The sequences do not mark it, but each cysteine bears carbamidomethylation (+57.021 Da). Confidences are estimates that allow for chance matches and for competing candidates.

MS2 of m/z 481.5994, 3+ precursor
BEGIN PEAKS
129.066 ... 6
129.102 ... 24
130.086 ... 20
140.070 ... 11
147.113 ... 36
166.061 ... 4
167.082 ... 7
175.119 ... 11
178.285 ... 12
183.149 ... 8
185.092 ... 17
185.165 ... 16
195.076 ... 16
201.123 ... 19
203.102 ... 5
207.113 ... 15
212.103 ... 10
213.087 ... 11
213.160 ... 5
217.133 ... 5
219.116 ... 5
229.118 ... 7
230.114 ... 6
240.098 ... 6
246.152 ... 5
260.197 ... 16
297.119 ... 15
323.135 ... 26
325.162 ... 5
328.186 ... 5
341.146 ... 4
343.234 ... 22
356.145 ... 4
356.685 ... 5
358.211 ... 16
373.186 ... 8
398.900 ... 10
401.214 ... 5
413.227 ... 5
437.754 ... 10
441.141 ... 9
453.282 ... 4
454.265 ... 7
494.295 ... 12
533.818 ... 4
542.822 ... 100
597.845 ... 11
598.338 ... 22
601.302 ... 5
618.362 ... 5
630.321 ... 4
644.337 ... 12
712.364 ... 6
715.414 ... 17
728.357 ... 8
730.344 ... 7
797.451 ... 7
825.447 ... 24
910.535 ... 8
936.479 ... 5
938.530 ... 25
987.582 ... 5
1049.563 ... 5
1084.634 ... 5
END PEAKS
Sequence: ETQPIDRETLLK (confidence 90%)
PTMs: none
Bond coverage: 5 of 11
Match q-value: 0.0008
Fragment matches: {"129.102": "y1-H2O", "130.086": "y1-NH3", "147.113": "y1", "203.102": "a2", "213.087": "b2-H2O", "260.197": "y2", "341.146": "b3-H2O", "437.754": "y7(2+)", "494.295": "y8(2+)", "533.818": "y9-H2O(2+)", "542.822": "y9(2+)", "597.845": "y10-H2O(2+)", "598.338": "y10-NH3(2+)", "712.364": "internal PIDRET", "987.582": "y8", "1084.634": "y9"}

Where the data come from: Material from Escherichia coli was analysed. Sample conditions: run type: fraction series; strain: K12; material: affinity pull-down eluate from cell lysate; genotype: SPA-tagged nusG; treatment: anti-FLAG pull-down, bait NusG; extract: sulfo-SDA crosslinked tryptic peptides, peptide size exclusion fraction; fraction: SEC fraction 10. Digestion protease: trypsin. The spectra were recorded on Orbitrap Fusion Lumos.